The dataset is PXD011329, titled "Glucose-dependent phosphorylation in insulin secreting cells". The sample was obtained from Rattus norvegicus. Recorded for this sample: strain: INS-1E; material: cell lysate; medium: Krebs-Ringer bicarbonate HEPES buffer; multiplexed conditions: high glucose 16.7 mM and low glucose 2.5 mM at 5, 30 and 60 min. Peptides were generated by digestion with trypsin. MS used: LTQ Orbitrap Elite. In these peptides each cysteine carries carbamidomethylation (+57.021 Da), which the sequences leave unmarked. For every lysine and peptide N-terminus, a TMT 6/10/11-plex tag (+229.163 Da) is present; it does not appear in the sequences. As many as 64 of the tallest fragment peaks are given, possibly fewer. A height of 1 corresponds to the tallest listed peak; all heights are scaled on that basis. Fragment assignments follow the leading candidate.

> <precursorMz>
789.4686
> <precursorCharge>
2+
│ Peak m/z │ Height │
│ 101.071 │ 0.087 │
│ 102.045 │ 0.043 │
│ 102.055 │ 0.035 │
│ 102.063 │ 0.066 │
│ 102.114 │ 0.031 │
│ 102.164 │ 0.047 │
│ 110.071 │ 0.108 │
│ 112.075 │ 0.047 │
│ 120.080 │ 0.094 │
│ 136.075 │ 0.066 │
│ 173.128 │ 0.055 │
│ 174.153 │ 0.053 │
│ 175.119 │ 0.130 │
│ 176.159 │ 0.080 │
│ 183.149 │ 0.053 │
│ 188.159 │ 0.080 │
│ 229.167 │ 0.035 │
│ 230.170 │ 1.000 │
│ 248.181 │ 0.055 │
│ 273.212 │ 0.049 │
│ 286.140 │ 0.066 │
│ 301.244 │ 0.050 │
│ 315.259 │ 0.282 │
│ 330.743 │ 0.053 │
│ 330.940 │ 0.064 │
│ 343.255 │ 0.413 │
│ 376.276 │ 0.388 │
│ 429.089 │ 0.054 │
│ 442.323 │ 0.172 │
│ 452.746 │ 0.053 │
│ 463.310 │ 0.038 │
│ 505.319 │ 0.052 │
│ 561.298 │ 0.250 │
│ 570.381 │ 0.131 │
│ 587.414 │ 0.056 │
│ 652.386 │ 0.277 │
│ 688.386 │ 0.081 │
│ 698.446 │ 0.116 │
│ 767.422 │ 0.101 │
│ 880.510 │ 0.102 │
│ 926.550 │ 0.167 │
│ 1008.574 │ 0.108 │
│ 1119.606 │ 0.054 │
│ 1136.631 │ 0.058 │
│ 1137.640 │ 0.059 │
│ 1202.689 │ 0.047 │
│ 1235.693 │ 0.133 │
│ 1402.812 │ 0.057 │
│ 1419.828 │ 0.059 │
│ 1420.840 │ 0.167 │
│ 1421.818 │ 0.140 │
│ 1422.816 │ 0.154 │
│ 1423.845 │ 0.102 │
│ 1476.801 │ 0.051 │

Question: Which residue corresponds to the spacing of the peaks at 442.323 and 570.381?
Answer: The spacing comes out at 128.058. That corresponds to glutamine (Q), residue mass 128.059.

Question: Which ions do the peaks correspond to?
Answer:
mz,ion
376.276,y1 +K
505.319,y2 +E
652.386,y3 +F
767.422,y4 +D
880.510,y5 +L
1136.631,y7 +QQ
1235.693,y8 +V
343.255,b1 +I
442.323,b2 +V
570.381,b3 +Q
698.446,b4 +Q
926.550,b6 +LD
1119.606,y7-NH3
315.259,a1
101.071,imm(Q)
102.055,imm(E)
120.080,imm(F)
230.170,cleaved tag
1137.640,y7 M+1

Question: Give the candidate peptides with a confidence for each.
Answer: IVQQLDFEK, 0.99

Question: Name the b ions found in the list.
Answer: b1, b2, b3, b4 and b6.

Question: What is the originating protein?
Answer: FAT atypical cadherin 1 (Fat1, A0A8I6AQL3), residues 986 to 994.

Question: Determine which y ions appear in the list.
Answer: y1, y2, y3, y4, y5, y7 and y8.